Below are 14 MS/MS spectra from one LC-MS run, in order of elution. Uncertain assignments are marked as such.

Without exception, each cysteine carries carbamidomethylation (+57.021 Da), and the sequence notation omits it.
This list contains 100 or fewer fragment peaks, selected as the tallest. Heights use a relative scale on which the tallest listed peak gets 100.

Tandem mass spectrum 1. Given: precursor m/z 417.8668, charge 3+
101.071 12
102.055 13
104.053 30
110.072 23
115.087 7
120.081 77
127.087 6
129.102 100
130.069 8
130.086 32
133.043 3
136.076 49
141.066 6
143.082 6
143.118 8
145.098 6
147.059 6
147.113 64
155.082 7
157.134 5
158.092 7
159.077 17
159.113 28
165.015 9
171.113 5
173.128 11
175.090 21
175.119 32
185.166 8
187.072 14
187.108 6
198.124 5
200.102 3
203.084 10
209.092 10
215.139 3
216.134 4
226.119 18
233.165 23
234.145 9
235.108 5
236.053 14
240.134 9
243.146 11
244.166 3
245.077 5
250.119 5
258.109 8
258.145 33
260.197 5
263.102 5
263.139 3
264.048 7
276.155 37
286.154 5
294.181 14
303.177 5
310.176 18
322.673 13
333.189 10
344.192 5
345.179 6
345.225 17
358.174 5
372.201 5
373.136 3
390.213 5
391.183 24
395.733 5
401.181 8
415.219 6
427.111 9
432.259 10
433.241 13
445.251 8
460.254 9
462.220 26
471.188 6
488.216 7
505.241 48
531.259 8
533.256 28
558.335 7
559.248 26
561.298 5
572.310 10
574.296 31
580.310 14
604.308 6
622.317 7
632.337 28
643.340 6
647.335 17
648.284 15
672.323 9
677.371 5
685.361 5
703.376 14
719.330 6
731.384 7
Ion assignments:
147.113 y1+
276.155 y2+
391.183 y3+
462.220 y4+
533.256 y5+
648.284 y6+
243.146 b2+
390.213 b3+
505.241 b4+
604.308 b5+
719.330 b6+
129.102 y1-H2O+
130.086 y1-NH3+
258.145 y2-H2O+
130.069 y2-NH3++
226.119 b2-NH3+
372.201 b3-H2O+
488.216 b4-NH3+
258.109 internal-DAA
373.136 internal-DAAD
102.055 E immonium
120.081 F immonium
Putative peptide: NKFDVDAADEK [99%]

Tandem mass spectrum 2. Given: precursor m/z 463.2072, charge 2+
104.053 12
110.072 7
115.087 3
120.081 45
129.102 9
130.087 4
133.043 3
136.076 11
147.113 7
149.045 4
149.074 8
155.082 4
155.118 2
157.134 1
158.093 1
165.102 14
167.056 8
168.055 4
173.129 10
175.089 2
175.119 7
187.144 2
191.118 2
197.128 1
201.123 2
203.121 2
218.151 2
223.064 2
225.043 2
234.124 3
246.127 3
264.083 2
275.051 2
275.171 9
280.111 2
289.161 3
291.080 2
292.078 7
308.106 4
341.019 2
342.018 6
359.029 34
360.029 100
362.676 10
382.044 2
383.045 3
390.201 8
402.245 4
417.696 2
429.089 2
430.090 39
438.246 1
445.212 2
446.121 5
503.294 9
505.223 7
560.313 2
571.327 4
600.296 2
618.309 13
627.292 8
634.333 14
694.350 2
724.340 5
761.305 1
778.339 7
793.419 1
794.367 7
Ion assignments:
175.119 y1+
289.161 y3+
402.245 y4+
503.294 y5+
634.333 y6+
794.367 y7+
292.078 b2+
158.093 y1-NH3+
264.083 a2+
104.053 M immonium
133.043 C(cam) immonium
Putative peptide: MCMTLGGR [90%]

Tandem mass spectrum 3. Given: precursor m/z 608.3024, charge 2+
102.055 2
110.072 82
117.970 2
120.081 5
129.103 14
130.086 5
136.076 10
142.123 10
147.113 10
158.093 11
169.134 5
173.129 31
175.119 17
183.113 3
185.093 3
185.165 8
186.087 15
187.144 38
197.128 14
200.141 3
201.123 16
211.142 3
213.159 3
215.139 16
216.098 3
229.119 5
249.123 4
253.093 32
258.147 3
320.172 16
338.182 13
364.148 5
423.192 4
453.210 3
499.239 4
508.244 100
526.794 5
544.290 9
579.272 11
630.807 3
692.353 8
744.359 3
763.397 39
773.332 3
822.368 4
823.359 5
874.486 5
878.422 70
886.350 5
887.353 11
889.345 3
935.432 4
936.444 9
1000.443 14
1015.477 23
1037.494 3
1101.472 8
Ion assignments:
175.119 y1+
338.182 y2+
508.244 b5+
878.422 b8+
158.093 y1-NH3+
320.172 y2-H2O+
102.055 E immonium
120.081 F immonium
136.076 Y immonium
Putative peptide: TSFTAEQLYR [30%] or something unlisted [70%]

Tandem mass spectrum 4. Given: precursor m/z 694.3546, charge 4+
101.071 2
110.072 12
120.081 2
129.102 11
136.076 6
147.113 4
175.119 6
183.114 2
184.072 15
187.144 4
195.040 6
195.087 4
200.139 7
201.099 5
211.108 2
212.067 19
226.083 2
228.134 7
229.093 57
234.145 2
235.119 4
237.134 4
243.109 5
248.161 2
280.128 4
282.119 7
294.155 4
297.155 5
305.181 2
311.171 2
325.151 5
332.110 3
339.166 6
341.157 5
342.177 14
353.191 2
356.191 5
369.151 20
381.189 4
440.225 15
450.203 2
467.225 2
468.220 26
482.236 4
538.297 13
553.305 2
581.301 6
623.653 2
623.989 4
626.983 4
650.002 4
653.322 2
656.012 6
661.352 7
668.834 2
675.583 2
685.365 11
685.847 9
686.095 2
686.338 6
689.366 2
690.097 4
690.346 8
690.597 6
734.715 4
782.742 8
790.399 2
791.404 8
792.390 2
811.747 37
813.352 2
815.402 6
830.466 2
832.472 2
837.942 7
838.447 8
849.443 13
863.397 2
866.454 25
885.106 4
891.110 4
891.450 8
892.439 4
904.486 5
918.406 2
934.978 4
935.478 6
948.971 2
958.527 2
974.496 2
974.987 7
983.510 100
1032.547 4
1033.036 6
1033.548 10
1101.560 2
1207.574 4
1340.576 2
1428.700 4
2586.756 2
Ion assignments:
175.119 y1+
538.297 y4+
653.322 y5+
1207.574 y10+
837.942 y14++
866.454 y15++
934.978 y16++
623.653 y16+++
983.510 y17++
656.012 y17+++
1033.036 y18++
1101.560 y19++
734.715 y19+++
782.742 y21+++
811.747 y22+++
849.443 y23+++
229.093 b2+
342.177 b3+
974.496 y17-H2O++
974.987 y17-NH3++
212.067 b2-NH3+
325.151 b3-NH3+
201.099 a2+
690.097 precursor-NH3++++
195.087 internal-GH
200.139 internal-NI-CO
228.134 internal-NI
235.119 internal-PH
237.134 internal-HV
282.119 internal-SGH
294.155 internal-GHV
369.151 internal-SSGH
381.189 internal-SGHV
101.071 Q immonium
110.072 H immonium
136.076 Y immonium
690.346 precursor-NH3++++ isotope
690.597 precursor-NH3++++ 2nd isotope
838.447 y14++ isotope
935.478 y16++ isotope
Putative peptide: NNISSGHVPHGPLTRPSEQLDYLSR [99%]

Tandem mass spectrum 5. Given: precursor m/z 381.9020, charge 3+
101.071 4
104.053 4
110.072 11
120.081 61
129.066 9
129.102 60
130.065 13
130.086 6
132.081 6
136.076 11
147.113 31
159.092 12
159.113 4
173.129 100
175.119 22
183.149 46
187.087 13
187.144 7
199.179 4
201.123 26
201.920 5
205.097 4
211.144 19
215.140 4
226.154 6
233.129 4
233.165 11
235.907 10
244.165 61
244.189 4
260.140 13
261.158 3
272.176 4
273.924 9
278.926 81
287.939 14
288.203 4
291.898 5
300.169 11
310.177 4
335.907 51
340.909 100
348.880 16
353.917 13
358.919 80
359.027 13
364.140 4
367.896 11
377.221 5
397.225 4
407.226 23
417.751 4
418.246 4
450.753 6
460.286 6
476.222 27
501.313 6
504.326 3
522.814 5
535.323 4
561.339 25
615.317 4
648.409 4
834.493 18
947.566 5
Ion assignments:
147.113 y1+
310.177 y2+
407.226 y3+
535.323 y4+
648.409 y5+
834.493 y6+
417.751 y6++
947.566 y7+
522.814 y8++
348.880 y8+++
129.102 y1-H2O+
130.086 y1-NH3+
136.076 Y immonium
159.092 W immonium
Putative peptide: VPLWIKPYK [90%]

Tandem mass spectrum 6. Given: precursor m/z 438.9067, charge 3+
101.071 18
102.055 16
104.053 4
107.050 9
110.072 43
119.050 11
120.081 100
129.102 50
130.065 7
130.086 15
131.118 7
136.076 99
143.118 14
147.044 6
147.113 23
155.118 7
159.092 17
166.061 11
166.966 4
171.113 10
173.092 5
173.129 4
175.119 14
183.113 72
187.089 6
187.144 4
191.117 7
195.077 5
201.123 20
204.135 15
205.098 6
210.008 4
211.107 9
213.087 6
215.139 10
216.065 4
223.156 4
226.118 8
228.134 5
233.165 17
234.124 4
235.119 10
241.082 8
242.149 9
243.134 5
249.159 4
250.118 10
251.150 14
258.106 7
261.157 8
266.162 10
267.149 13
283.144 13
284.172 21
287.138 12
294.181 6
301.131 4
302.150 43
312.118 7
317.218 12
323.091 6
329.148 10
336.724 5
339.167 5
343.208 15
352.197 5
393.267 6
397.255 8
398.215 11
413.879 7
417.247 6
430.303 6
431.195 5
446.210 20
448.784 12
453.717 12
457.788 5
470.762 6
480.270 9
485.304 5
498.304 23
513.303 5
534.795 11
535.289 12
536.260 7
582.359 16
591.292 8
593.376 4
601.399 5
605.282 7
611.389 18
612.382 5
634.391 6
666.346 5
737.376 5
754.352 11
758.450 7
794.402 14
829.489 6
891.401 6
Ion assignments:
147.113 y1+
284.172 y2+
397.255 y3+
498.304 y4+
611.389 y5+
758.450 y6+
829.489 y7+
129.102 y1-H2O+
130.086 y1-NH3+
266.162 y2-H2O+
267.149 y2-NH3+
593.376 y5-H2O+
470.762 y8-H2O++
534.795 y9-H2O++
535.289 y9-NH3++
211.107 b2-H2O+
339.167 b3-H2O+
102.055 a1+
201.123 a2+
329.148 internal-QEA
352.197 internal-TLH
101.071 Q immonium
110.072 H immonium
120.081 F immonium
Putative peptide: EVQEAFLTLHK [99%]

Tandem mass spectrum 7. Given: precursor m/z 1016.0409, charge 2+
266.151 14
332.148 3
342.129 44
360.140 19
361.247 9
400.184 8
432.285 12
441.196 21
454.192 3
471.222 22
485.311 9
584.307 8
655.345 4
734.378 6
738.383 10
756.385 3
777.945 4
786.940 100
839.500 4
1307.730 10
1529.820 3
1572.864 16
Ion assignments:
485.311 y5+
839.500 y8+
1307.730 y14+
1572.864 y17+
786.940 y17++
360.140 b3+
342.129 b3-H2O+
441.196 b4-H2O+
332.148 a3+
266.151 internal-PPA
Putative peptide: [+42.0106]-SETVPPAPAASAAPEKPLAGK [90%]

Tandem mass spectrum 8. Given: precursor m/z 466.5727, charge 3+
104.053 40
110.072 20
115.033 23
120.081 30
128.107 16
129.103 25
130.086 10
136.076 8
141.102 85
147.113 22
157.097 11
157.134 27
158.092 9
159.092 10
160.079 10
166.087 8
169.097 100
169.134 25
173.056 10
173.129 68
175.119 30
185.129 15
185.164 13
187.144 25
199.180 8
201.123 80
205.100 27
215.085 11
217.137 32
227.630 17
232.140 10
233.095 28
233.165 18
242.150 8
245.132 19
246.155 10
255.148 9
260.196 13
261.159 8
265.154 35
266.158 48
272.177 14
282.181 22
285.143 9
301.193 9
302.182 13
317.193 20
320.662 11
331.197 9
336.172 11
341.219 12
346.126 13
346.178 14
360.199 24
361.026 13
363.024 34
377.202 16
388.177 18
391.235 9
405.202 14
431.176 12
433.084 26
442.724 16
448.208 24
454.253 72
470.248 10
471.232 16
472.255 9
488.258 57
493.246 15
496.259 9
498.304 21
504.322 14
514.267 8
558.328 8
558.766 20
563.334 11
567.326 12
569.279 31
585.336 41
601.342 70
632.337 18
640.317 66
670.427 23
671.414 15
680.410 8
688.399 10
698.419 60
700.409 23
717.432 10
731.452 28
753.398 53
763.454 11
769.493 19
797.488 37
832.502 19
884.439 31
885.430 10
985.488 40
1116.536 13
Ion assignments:
175.119 y1+
246.155 y2+
317.193 y3+
454.253 y4+
227.630 y4++
569.279 y5+
285.143 y5++
640.317 y6+
320.662 y6++
753.398 y7+
377.202 y7++
884.439 y8+
442.724 y8++
985.488 y9+
493.246 y9++
1116.536 y10+
558.766 y10++
169.097 b2+
282.181 b3+
514.267 b5+
158.092 y1-NH3+
496.259 b5-H2O+
141.102 a2+
346.178 internal-IMT
104.053 M immonium
110.072 H immonium
Putative peptide: PAIMTMLADHAAR [99%]

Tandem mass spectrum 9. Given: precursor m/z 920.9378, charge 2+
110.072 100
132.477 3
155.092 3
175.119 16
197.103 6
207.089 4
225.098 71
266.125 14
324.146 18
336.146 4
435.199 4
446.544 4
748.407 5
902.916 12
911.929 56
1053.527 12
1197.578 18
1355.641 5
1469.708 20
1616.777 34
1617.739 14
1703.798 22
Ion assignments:
1616.777 y13+
1703.798 y14+
225.098 b2+
207.089 b2-H2O+
197.103 a2+
911.929 precursor-H2O++
110.072 H immonium
Putative peptide: HSQQIGDSWEWRPSK [60%] or something unlisted [40%]

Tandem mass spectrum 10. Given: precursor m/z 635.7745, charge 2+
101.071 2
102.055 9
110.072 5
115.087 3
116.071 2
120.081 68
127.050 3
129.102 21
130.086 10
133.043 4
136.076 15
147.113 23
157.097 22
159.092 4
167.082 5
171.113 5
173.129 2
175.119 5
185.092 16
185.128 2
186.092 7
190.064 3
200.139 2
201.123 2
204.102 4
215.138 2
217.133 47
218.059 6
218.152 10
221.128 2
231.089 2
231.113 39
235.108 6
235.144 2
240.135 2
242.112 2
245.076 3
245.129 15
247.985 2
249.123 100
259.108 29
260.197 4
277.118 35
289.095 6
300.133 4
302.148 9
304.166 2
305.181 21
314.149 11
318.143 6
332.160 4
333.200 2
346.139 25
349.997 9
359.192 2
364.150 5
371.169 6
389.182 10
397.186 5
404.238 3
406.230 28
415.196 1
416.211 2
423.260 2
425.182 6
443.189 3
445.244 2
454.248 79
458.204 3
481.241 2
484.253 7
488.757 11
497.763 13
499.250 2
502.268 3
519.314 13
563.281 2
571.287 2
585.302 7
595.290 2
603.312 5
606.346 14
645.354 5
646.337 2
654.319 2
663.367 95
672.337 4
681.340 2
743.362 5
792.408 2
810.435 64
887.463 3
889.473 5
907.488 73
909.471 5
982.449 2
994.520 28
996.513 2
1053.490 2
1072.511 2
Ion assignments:
147.113 y1+
260.197 y2+
423.260 y3+
681.340 y5+
982.449 y7+
1053.490 y8+
218.059 b2+
289.095 b3+
129.102 y1-H2O+
130.086 y1-NH3+
406.230 y3-NH3+
133.043 a1+
190.064 a2+
102.055 E immonium
136.076 Y immonium
159.092 W immonium
Putative peptide: CGADWEEYIK [90%]
Looks chimeric with: EFSPFGSITSAK (2+), giving b2+ 277.118, y3+ 305.181, b3+ 364.150, y5+ 519.314, y6+ 606.346, y7+ 663.367, y8+ 810.435, y9+ 907.488, y10+ 994.520

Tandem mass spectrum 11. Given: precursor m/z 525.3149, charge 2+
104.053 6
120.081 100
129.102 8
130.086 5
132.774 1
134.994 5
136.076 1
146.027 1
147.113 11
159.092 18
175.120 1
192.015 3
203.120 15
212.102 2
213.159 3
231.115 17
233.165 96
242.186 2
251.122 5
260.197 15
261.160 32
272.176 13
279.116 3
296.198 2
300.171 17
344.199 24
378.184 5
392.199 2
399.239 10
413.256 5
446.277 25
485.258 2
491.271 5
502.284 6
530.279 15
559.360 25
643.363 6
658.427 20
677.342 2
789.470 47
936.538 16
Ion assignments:
147.113 y1+
260.197 y2+
446.277 y3+
559.360 y4+
658.427 y5+
789.470 y6+
936.538 y7+
261.160 b2+
392.199 b3+
491.271 b4+
129.102 y1-H2O+
130.086 y1-NH3+
242.186 y2-H2O+
233.165 a2+
203.120 internal-MV-CO
213.159 internal-VL
231.115 internal-MV
251.122 internal-FM-CO
272.176 internal-LW-CO
279.116 internal-FM
300.171 internal-LW
344.199 internal-MVL
378.184 internal-FMV
399.239 internal-VLW
413.256 internal-LWL
530.279 internal-MVLW
104.053 M immonium
120.081 F immonium
159.092 W immonium
Putative peptide: LFMVLWLK [99%]

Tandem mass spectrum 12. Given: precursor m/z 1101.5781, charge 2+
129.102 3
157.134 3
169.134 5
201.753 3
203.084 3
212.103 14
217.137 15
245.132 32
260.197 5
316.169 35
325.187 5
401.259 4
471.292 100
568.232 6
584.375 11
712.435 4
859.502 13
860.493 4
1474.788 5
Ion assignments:
260.197 y2+
471.292 y4+
584.375 y5+
712.435 y6+
859.502 y7+
245.132 b2+
316.169 b3+
129.102 y1-H2O+
217.137 a2+
203.084 internal-MA
212.103 internal-PN
325.187 internal-IPN
Putative peptide: IMALGNEDGSIEIFQIPNLK [90%]

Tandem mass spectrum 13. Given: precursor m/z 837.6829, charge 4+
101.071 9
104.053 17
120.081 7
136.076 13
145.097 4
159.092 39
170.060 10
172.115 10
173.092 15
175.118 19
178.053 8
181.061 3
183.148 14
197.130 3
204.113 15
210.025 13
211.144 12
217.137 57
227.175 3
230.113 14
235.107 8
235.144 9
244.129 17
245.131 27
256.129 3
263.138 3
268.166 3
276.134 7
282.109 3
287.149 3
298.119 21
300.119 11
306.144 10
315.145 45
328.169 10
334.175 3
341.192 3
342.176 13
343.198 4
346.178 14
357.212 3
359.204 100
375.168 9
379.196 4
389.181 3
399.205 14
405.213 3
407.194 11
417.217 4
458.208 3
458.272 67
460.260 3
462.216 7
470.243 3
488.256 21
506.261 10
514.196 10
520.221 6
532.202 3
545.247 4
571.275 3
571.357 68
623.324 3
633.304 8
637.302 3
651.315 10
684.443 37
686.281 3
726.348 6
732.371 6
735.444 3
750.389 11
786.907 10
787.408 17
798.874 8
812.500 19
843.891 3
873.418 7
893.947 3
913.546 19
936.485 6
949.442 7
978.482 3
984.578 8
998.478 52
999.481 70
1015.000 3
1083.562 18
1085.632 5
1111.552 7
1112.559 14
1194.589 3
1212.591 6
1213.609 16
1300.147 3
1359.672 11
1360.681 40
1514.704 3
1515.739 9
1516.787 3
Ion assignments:
175.118 y1+
359.204 y3+
458.272 y4+
571.357 y5+
684.443 y6+
812.500 y7+
913.546 y8+
984.578 y9+
1085.632 y10+
1194.589 y21++
245.131 b2+
346.178 b3+
417.217 b4+
488.256 b5+
651.315 b6+
750.389 b7+
786.907 b14++
341.192 y3-H2O+
342.176 y3-NH3+
936.485 y17-H2O++
328.169 b3-H2O+
399.205 b4-H2O+
470.243 b5-H2O+
633.304 b6-H2O+
732.371 b7-H2O+
217.137 a2+
460.260 a5+
623.324 a6+
145.097 internal-TA-CO
173.092 internal-TA
183.148 internal-PL-CO
197.130 internal-VP
211.144 internal-PL
227.175 internal-LL
230.113 internal-TQ
235.107 internal-AY
235.144 internal-YV-CO
244.129 internal-TAA
263.138 internal-YV
282.109 internal-PDS-H2O
300.119 internal-PDS
306.144 internal-AAY
334.175 internal-AYV
343.198 internal-TQL
357.212 internal-ITAA
405.213 internal-AAYV
407.194 internal-TAAY
101.071 Q immonium
104.053 M immonium
120.081 F immonium
136.076 Y immonium
787.408 b14++ isotope
Putative peptide: MITAAYVPLPTYHNLFPDSMTATQLLVPSR [99%]

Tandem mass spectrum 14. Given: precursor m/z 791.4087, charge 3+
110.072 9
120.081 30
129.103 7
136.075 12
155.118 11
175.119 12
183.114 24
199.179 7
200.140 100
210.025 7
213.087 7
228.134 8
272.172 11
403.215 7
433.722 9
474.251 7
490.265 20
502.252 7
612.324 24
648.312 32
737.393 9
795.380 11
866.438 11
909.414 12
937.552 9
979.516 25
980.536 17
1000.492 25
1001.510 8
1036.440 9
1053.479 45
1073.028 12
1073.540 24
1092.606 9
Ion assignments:
175.119 y1+
272.172 y2+
403.215 y3+
474.251 y4+
648.312 y6+
795.380 y7+
909.414 y8+
1053.479 y10+
1073.028 y19++
228.134 b2+
1036.440 y10-NH3+
200.140 a2+
737.393 internal-PFLEHL
110.072 H immonium
120.081 F immonium
Putative peptide: NLPFLEHLELIGSNFSSAMPR [90%]

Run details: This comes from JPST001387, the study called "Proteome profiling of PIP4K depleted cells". Taxon: Homo sapiens. Sample conditions: strain: U2OS; material: cells. Digestion was done with trypsin. Analysis was carried out on Q Exactive.